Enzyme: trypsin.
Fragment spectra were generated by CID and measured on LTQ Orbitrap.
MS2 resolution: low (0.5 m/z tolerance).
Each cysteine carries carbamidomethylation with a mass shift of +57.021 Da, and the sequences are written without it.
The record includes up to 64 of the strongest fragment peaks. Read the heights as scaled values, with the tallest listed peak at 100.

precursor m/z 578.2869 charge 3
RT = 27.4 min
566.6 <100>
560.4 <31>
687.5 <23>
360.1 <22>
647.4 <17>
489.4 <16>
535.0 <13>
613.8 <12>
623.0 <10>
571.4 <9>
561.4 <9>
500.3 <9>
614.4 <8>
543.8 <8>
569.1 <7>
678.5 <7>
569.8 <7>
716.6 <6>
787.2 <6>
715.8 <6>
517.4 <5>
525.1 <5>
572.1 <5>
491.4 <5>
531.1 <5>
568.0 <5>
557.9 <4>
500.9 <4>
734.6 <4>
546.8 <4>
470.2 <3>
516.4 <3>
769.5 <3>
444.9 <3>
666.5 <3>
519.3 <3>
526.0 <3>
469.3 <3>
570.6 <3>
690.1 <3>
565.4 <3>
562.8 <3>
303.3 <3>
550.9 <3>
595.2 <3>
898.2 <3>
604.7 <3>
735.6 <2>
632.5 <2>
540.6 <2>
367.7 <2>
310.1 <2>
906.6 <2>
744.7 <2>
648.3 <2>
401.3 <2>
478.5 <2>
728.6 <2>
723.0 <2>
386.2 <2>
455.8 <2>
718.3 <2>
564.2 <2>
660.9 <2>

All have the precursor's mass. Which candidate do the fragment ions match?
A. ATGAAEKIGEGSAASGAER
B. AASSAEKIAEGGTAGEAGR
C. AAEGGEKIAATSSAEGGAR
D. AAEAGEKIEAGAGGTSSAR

C = AAEGGEKIAATSSAEGGAR. Series b and y, matched ions: 6 for A, 9 for B, 16 for C and 2 for D.

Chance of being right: 99%
Fragment ions:
560.4: y6
687.5: b15++
360.1: y4
647.4: y7
489.4: y5 or y11++
535.0: b12-H2O++
613.8: b14-H2O++
623.0: b14++
561.4: y6 iso1
500.3: b11++
303.3: y3
906.6: y10
648.3: y7 iso1
386.2: b5